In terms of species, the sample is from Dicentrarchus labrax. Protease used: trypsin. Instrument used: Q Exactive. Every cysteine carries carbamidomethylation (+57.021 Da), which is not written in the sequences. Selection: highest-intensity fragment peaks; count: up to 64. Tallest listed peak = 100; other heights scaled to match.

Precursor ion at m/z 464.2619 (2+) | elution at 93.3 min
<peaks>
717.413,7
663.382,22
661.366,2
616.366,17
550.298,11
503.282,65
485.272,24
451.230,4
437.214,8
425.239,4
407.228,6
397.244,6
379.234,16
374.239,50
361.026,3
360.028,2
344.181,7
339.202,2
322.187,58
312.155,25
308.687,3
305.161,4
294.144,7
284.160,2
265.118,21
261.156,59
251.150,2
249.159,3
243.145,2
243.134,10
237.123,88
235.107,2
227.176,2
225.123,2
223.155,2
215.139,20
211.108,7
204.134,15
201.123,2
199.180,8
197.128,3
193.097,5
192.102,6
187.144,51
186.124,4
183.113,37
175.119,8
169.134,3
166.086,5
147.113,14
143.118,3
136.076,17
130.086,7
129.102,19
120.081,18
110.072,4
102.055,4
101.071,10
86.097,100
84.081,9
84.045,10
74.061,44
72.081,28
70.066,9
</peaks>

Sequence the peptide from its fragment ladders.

A neutral mass of 926.509 Da follows from the precursor at m/z 464.2619 with charge 2+.

Reading from the C-terminal end, the y series starts at water plus a proton (19.018):
y1 147.113: +128.095 = K
y2 204.134: +57.021 = G
y3 261.156: +57.022 = G
y4 374.239: +113.083 = L/I
y5 503.282: +129.043 = E
y6 616.366: +113.084 = L/I
y7 717.413: +101.047 = T
Intact peptide (MH+) less the final y ion: 210.10 = a gap (residues unknown)

Take a proton (1.007) as the start and read the b series from the N-terminus:
b(n) 211.108: +210.101 = a gap (residues unknown)
b(n) 312.155: +101.047 = T
b(n) 425.239: +113.084 = L/I

What the steps support is [gap 210.101]TLELGGK; they leave the rest open. Leu and Ile weigh the same, so both are written L.

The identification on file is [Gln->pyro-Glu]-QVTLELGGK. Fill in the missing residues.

[Gln->pyro-Glu]-QV weighs 210.100, for the gap of 210.101.
Calculated mass 926.507 Da; observed 926.509 Da.

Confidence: confident, 99%
Matched peaks:
ion	m/z
imm V	72.081
imm T	74.061
a1	84.045
imm K-NH3	84.081
imm L/I	86.097
imm Q	101.071
imm E	102.055
y1-H2O	129.102
y1-NH3	130.086
y1	147.113
a2	183.113
y2-H2O	186.124
internal TL-CO	187.144
b2-H2O	193.097
internal TL-H2O	197.128
internal VT	201.123
y2	204.134
b2	211.108
internal TL	215.139
internal LE-H2O	225.123
internal LE	243.134
y3-H2O	243.145
y3	261.156
a3	284.160
b3-H2O	294.144
y6^2	308.687
b3	312.155
internal TLE	344.181
y4	374.239
a4	397.244
b4-H2O	407.228
b4	425.239
y5-H2O	485.272
y5	503.282
y6	616.366
y7	717.413